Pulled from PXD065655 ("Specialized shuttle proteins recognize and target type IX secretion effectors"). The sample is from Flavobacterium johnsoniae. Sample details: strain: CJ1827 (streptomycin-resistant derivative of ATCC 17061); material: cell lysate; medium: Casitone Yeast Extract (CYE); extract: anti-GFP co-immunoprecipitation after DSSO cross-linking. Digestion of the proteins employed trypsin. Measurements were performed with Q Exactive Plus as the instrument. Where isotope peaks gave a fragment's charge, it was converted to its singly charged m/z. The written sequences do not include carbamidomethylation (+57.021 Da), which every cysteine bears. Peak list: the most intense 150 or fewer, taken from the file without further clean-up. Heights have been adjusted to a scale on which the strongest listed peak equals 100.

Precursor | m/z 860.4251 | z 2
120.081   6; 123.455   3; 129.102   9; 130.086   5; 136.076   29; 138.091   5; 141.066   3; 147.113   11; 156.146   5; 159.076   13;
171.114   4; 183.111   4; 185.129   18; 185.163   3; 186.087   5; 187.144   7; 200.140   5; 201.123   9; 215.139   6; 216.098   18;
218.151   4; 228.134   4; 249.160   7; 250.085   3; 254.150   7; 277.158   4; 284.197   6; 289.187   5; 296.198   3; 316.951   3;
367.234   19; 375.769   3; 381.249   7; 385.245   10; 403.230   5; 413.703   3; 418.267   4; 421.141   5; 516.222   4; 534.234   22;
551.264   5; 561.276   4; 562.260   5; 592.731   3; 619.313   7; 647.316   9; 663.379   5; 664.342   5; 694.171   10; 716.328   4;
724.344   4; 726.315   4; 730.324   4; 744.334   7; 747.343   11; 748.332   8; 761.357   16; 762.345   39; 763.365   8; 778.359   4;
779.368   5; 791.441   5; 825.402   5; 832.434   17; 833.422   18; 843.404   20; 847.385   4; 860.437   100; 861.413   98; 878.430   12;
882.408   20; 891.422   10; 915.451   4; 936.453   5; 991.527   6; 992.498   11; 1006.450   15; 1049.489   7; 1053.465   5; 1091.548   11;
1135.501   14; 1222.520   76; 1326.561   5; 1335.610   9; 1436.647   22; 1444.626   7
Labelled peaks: 147.113 y1, 763.365 y6, 891.422 y8, 1006.450 y9, 1135.501 y10, 1222.520 y11, 1335.610 y12, 1436.647 y13, 185.129 b2, 284.197 b3, 385.245 b4, 129.102 y1-H2O, 130.086 y1-NH3, 367.234 b4-H2O
Best match: LAVTISEDGAEVCDLK 99%
Mods: only the fixed ones | Chemical formula: C72H122N18O28S | Calculated monoisotopic mass: 1718.8397 Da | Matched intensity: 24% | Bonds covered: 9 of 15 | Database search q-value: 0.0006 | Protein: prolyl oligopeptidase (SAMN05444388_102614, A0A1M5JMP6) | Protein positions: 156-171 | Precursor neutral mass: 1718.836 Da